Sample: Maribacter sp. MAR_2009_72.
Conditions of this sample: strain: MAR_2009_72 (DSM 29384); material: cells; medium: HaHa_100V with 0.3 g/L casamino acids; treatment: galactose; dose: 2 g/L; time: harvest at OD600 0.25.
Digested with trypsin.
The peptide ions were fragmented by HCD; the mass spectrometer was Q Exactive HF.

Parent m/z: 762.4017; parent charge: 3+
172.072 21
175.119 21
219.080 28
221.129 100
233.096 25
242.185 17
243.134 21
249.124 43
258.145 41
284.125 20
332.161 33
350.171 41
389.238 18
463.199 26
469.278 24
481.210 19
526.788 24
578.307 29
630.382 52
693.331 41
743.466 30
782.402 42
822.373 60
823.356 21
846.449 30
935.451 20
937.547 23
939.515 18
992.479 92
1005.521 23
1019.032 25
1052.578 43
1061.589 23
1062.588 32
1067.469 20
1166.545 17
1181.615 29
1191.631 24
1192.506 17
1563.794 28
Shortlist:
* TFTMIKPDAVEN[+0.9840]GHIGAILEK	99%
Formula: C102H165N25O32S | Precursor error: +2.6 ppm | Bonds covered: 12 of 20 | Order not shown by the fragments: T1-F2, P7-A9, G13-H14, G16-I18, L19-K21
Fragment assignments: y3 = 389.238, y6 = 630.382, y7 = 743.466, y9 = 937.547, y9(2+) = 469.278, y10 = 1052.578, y10(2+) = 526.788, y11 = 1181.615, y15 = 1563.794, y15(2+) = 782.402, y16(2+) = 846.449, y19(2+) = 1019.032, b2 = 249.124, b3 = 350.171, b4 = 481.210, b9 = 1005.521, y2-H2O = 258.145, b3-H2O = 332.161, b4-H2O = 463.199, a2 = 221.129, int. TM = 233.096, int. IK = 242.185, int. LE = 243.134, int. PDA = 284.125